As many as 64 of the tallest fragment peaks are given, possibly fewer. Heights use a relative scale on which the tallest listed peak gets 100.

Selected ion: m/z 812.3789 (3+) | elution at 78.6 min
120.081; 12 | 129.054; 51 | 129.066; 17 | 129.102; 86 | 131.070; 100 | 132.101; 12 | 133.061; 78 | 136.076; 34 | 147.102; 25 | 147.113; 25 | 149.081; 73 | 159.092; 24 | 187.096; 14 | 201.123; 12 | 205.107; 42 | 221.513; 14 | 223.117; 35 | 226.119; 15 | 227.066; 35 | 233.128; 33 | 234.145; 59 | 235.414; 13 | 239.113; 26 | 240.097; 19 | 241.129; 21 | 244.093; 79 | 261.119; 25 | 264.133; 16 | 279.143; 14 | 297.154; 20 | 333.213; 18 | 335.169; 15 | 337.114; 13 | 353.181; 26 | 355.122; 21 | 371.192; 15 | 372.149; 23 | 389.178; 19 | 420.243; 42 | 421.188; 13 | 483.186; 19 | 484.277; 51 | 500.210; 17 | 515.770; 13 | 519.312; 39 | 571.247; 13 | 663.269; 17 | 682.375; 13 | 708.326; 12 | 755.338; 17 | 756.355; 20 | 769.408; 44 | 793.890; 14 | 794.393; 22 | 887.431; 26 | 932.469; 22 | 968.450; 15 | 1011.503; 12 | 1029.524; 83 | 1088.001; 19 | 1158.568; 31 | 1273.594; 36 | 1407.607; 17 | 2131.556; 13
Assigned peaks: 147.113 [y1+] | 234.145 [y2+] | 333.213 [y3+] | 420.243 [y4+] | 519.312 [y5+] | 682.375 [y6+] | 769.408 [y7+] | 932.469 [y8+] | 1029.524 [y9+] | 1158.568 [y10+] | 1273.594 [y11+] | 793.890 [y14++] | 968.450 [y16++] | 244.093 [b2+] | 372.149 [b3+] | 500.210 [b4+] | 663.269 [b5+] | 129.102 [y1-H2O+] | 1011.503 [y9-H2O+] | 1088.001 [y18-NH3++] | 227.066 [b2-NH3+] | 355.122 [b3-NH3+] | 483.186 [b4-NH3+] | 421.188 [internal YWA] | 136.076 [imm(Y)] | 159.092 [imm(W)] | 794.393 [y14++ iso1]
Match: DQQQYWANKDEPYSYVSVSK - 90%
Molecular formula: C109H155N27O37
Cleavages seen: 16 of 19
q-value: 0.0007
Protein's organism: Marchantia polymorpha
Precursor neutral mass: 2434.115 Da

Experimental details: The sample was prepared from Marchantia polymorpha. The protease used was trypsin. Precursors were fragmented using HCD; instrument: Orbitrap Exploris 480.